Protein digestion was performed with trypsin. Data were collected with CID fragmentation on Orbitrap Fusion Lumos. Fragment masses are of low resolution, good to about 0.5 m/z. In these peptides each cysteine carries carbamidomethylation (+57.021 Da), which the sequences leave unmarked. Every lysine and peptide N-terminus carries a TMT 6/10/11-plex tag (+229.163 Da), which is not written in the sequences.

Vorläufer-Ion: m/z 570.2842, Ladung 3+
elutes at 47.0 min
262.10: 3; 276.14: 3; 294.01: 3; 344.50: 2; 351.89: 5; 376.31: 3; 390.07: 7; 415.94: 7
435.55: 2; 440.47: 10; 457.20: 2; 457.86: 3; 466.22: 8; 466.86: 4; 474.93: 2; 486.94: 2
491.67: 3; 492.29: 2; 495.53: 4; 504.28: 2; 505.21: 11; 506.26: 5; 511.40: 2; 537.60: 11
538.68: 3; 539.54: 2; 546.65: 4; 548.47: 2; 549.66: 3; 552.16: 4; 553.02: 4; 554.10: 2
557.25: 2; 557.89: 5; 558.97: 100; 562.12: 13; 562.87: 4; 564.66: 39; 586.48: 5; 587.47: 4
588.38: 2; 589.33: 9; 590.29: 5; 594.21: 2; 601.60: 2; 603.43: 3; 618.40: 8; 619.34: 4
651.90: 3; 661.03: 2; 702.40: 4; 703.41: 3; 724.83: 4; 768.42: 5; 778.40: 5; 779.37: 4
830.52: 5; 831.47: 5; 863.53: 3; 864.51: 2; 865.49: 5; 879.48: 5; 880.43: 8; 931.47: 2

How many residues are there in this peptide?
The peptide is 12 residues long.

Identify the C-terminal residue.
R, that is, arginine.

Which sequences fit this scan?
ETELQTCLDQSR
P(correct): 99%

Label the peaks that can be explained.
mz,ion
262.10,y2
440.47,y7++
505.21,y4
506.26,y4 iso1
537.60,b7-H2O++
564.66,precursor-H2O+++
589.33,b3
590.29,b3 iso1
618.40,y5
702.40,b4
778.40,y6
830.52,b5
879.48,y7
931.47,b6

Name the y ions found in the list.
y2, y4, y5, y6 and y7.

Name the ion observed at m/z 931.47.
m/z: 931.47 | Ion: b6 | Description: the first 6 residues (ETELQT), charge 1+